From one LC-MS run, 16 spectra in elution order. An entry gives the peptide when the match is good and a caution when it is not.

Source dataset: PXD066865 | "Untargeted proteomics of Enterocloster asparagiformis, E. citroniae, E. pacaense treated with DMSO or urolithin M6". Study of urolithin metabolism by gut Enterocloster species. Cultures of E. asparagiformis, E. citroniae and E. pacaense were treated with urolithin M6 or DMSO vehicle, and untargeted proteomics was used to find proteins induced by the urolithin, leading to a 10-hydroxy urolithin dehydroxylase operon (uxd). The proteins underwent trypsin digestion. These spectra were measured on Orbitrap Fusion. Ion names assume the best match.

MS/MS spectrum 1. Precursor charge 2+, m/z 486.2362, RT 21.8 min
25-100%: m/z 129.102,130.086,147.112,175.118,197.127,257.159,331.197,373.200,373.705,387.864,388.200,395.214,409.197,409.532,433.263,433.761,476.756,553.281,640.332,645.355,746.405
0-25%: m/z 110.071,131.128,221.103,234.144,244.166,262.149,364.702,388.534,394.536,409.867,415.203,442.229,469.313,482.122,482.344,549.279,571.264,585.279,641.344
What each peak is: none
Top hit: not identified

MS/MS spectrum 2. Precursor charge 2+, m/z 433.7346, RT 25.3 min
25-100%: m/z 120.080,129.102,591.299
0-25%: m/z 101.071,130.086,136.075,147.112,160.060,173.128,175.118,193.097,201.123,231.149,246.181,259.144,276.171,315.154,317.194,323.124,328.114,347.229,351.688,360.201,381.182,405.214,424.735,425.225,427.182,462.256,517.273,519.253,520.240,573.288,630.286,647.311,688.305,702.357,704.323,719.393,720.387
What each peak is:
147.112,y1
246.181,y2
347.229,y3
462.256,y4
405.214,b3
520.240,b4
129.102,y1-H2O
130.086,y1-NH3
720.387,y6-H2O
101.071,a1
425.225,precursor-NH3 2+
136.075,imm(Y)
Top hit: QYLDTVK (60%)

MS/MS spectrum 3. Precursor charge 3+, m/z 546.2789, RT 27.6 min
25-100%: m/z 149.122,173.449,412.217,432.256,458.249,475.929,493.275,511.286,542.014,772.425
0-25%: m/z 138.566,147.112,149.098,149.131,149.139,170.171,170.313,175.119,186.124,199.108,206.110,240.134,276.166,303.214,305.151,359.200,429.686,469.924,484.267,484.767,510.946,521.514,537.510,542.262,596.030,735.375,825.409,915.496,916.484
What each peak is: none
Top hit: unassigned

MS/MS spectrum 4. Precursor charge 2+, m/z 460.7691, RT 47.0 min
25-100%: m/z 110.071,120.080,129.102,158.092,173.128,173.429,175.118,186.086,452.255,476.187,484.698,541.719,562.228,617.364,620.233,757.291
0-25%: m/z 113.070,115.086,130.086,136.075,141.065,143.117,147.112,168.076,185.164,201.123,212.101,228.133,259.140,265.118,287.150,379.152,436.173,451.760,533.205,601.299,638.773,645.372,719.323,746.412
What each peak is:
175.118,y1
617.364,y5
645.372,b5
746.412,b6
158.092,y1-NH3
259.140,y2-NH3
287.150,b2-NH3
451.760,precursor-H2O 2+
452.255,precursor-NH3 2+
120.080,imm(F)
Top hit: FRELVTR (40%)

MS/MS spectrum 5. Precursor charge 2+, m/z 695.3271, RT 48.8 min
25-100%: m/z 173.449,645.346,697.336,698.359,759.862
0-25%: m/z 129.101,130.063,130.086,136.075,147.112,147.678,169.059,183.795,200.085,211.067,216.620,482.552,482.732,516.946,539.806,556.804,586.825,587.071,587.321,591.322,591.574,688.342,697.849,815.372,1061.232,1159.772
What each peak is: none
Top hit: not identified

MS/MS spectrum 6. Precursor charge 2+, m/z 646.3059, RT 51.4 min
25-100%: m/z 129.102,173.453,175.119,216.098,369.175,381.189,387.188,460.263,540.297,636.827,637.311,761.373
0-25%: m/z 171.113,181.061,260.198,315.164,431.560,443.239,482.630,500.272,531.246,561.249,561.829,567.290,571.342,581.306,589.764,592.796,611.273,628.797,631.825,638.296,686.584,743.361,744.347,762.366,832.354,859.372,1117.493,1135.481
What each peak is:
175.119,y1
460.263,y3
761.373,y5
381.189,y5 2+
561.249,y9 2+
589.764,y10 2+
171.113,b2
531.246,b6
832.354,b8
1117.493,b10
443.239,y3-NH3
743.361,y5-H2O
744.347,y5-NH3
859.372,y6-NH3
637.311,precursor-H2O 2+
Top hit: LGSSADWDRER (75%)

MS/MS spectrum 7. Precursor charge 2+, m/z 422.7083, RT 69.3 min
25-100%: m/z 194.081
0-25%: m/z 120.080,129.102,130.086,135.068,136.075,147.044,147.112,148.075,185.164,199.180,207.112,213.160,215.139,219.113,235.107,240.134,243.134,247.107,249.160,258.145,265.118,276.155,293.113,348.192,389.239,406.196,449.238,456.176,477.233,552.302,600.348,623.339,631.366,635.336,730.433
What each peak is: none
Top hit: unassigned

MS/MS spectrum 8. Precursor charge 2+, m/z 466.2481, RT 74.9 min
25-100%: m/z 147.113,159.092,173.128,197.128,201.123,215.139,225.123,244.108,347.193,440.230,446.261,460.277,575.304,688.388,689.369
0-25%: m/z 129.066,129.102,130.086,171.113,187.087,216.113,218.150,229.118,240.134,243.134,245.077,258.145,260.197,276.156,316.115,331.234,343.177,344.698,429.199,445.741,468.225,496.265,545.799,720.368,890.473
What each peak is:
147.113,y1
276.156,y2
347.193,y3
446.261,y4
689.369,y6
243.134,b2
129.102,y1-H2O
130.086,y1-NH3
258.145,y2-H2O
225.123,b2-H2O
468.225,b4-H2O
215.139,a2
343.177,int GWV
159.092,imm(W)
Top hit: ELGWVAEK (90%)
Precursor mass error: +0.6 ppm; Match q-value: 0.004; Order not fixed by the main ion series: E1-L2, G3-W4

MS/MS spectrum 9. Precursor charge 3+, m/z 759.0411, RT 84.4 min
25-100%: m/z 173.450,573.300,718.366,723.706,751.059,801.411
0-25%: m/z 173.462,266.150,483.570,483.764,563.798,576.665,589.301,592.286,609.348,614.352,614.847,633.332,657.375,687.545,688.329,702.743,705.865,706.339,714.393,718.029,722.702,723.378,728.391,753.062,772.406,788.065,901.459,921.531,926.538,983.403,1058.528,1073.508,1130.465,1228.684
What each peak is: none
Top hit: no confident match

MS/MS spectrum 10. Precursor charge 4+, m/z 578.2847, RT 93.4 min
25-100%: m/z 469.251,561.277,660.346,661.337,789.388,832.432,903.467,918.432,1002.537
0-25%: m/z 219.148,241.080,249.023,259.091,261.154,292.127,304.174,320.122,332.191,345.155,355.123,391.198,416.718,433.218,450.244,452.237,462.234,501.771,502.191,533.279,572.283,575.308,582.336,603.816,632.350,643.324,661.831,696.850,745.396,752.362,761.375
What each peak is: none
Top hit: no peptide assigned

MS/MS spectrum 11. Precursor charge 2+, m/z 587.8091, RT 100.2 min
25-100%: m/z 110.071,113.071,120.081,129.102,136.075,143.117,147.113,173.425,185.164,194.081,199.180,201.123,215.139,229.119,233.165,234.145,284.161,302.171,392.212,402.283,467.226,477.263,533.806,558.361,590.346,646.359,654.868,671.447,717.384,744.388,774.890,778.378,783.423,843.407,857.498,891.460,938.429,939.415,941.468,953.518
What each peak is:
147.113,y1
558.361,y5
671.447,y6
857.498,y8
129.102,y1-H2O
Top hit: GMEDALGIQIK (85%)
Precursor mass error: -2.3 ppm; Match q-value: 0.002; Order not fixed by the main ion series: G1-E3, D4-A5, G7-I10

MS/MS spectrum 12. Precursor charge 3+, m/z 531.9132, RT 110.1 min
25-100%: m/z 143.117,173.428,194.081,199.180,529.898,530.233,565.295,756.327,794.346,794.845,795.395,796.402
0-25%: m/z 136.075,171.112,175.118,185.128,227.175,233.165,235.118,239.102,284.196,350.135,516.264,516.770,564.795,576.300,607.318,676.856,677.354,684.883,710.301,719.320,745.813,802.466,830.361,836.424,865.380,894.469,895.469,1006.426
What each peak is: none
Top hit: no peptide assigned

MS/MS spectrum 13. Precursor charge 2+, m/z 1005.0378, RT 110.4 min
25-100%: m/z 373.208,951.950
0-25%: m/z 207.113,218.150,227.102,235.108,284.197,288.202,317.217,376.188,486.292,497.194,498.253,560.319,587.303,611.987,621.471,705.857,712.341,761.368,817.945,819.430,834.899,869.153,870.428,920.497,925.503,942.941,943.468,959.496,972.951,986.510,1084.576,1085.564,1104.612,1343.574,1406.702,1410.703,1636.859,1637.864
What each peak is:
373.208,y3
486.292,y4
925.503,y9
376.188,b3
1084.576,b10
1410.703,b14
705.857,b14 2+
1636.859,b16
1637.864,b16 M+1
Top hit: IFDGLGRPIDGGPDILPEK (90%)
Precursor mass error: -0.9 ppm; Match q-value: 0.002; Taxon: [Clostridium] asparagiforme; Order not fixed by the main ion series: I1-D3, G4-D10, G11-D14, P17-K19

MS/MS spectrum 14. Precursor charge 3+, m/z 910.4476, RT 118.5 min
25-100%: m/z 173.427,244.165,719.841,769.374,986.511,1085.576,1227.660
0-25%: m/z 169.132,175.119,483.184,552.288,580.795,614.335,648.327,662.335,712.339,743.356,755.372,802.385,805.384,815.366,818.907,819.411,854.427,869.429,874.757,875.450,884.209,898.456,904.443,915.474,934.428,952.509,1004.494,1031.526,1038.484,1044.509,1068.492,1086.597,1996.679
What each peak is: none
Top hit: unidentified

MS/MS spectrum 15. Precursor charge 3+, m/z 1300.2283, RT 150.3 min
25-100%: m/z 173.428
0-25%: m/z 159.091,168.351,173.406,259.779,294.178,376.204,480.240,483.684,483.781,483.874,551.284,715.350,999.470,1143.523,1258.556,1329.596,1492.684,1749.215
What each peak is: none
Top hit: no peptide assigned

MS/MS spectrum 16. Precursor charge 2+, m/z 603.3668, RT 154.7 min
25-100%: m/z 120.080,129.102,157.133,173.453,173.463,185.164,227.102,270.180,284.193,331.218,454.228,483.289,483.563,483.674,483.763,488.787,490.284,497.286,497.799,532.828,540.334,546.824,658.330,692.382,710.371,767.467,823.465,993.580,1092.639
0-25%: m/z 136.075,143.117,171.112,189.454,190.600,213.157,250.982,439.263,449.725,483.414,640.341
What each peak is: none
Top hit: unassigned